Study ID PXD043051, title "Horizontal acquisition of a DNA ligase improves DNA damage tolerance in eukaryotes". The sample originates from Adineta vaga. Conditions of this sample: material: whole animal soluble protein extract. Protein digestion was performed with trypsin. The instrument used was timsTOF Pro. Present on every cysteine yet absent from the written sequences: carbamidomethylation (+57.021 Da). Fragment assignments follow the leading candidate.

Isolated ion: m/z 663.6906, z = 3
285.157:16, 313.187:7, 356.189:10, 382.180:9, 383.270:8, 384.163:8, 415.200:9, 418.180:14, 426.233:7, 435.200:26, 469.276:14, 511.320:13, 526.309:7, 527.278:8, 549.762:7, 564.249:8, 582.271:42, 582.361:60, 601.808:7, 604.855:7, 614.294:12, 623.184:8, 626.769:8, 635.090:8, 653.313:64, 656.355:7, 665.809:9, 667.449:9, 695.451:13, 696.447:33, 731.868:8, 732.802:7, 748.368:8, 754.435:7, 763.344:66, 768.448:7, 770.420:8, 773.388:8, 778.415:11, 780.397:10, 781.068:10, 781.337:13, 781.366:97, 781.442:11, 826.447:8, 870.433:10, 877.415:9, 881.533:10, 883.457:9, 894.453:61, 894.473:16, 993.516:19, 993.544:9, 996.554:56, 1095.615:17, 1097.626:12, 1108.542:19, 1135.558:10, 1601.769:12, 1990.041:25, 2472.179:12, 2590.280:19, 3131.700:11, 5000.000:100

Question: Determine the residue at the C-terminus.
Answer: Lysine, written K.

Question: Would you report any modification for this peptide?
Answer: No, nothing to report.

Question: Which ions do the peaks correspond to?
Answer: 435.200 (y(3)), 582.271 (y(4)), 653.313 (y(5)), 781.366 (y(6)), 894.453 (y(7)), 993.516 (y(8)), 1108.542 (y(9)), 383.270 (b(4)), 511.320 (b(5)), 582.361 (b(6)), 695.451 (b(7)), 881.533 (b(8)), 996.554 (b(9)), 1095.615 (b(10)), 418.180 (y(3)-NH3), 877.415 (y(7)-NH3), 667.449 (a(7)), 285.157 (int(GVQ)), 313.187 (int(QAL)), 415.200 (int(LWD))

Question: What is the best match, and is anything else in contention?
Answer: LLGVQALWDVLQAFQCK
Confidence in the match: confident, 99%
Lower-ranked matches: none found

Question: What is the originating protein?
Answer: Uncharacterized protein (BJG266_LOCUS32257, A0A815DSF9, Adineta steineri), residues 1574 to 1590.

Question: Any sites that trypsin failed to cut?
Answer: None were missed.